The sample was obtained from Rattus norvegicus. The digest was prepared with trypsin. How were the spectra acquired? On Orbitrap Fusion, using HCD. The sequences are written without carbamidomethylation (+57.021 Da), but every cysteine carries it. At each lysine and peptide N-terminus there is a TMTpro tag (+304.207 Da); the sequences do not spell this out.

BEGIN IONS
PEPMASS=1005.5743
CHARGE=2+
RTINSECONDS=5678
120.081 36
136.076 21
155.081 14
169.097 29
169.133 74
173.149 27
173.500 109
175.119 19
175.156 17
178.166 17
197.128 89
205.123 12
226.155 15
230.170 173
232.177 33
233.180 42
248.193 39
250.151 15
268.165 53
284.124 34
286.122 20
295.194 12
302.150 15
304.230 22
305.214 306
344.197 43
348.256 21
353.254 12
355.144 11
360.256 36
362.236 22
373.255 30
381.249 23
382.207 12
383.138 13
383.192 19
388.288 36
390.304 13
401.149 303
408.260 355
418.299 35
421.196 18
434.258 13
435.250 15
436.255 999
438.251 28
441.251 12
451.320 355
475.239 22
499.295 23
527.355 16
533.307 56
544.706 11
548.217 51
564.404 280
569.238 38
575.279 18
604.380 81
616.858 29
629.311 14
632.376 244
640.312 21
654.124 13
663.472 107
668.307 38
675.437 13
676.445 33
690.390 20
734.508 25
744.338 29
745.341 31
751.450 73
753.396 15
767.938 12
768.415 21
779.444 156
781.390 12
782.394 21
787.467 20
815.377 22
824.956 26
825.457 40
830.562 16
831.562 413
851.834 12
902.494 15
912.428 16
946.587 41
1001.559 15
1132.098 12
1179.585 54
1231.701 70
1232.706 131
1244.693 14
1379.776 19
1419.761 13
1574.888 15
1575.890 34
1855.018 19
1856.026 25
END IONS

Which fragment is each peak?
mz,ion
451.320,y1
564.404,y2
663.472,y3
734.508,y4
831.562,y5
946.587,y6
1231.701,y9
1574.888,y12
436.255,b1
533.307,b2
632.376,b3
779.444,b4
1179.585,b8
408.260,a1
604.380,a3
751.450,a4
155.081,int. PG
169.097,int. PA
169.133,int. PV-28
197.128,int. PV
268.165,int. PAV
284.124,int. DPA
286.122,int. PGM
302.150,int. FPG
344.197,int. PVF
381.249,int. PAVL
383.192,int. DPAV
401.149,int. PGMD
441.251,int. PVFP
569.238,int. PGMDPA
629.311,int. PVFPGM
120.081,F immonium
305.214,tag ion

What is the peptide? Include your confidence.
1) MPVFPGMDPAVLK [99%]

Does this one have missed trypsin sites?
There are none.